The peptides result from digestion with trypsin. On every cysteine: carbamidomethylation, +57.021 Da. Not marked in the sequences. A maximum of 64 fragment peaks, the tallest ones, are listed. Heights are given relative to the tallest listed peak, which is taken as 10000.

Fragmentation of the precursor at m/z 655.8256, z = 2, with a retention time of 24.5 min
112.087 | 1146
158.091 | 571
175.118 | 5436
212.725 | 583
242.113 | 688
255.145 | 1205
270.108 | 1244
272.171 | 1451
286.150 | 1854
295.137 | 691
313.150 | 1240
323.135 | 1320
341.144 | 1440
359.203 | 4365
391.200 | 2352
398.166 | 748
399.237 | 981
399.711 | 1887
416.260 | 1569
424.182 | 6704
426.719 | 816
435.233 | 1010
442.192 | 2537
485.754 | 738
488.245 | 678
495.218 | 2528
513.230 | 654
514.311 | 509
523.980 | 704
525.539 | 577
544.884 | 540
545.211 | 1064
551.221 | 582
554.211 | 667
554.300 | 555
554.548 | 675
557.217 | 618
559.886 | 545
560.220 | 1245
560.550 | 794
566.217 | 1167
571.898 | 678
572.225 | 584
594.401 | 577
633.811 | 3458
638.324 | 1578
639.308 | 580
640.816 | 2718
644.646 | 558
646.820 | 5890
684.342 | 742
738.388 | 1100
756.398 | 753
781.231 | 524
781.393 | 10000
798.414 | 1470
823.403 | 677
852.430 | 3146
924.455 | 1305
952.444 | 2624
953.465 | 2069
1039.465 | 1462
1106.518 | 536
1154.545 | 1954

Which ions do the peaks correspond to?
- 175.118: y1 +R
- 272.171: y2 +P
- 359.203: y3 +S
- 488.245: y4 +E
- 798.414: y7 +PGR
- 399.711: y7²⁺
- 435.233: y8²⁺ +A
- 485.754: y9²⁺ +T
- 270.108: b3 +(pyro)-QAS
- 341.144: b4 +A
- 442.192: b5 +T
- 513.230: b6 +A
- 823.403: b9 +PGR
- 952.444: b10 +E
- 1039.465: b11 +S
- 158.091: y1-NH3
- 255.145: y2-NH3
- 684.342: y6-NH3
- 781.393: y7-NH3
- 391.200: y7-NH3²⁺
- 852.430: y8-NH3
- 426.719: y8-NH3²⁺
- 323.135: b4-H2O
- 424.182: b5-H2O
- 495.218: b6-H2O
- 242.113: a3
- 313.150: a4
- 924.455: a10
- 646.820: precursor-H2O²⁺
- 286.150: RE internal
- 112.087: immonium R-NH3

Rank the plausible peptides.
(pyro)-QASATAPGRESPR, 99%

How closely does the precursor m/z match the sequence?
m/z (calc) = 655.8260; error = -0.6 ppm.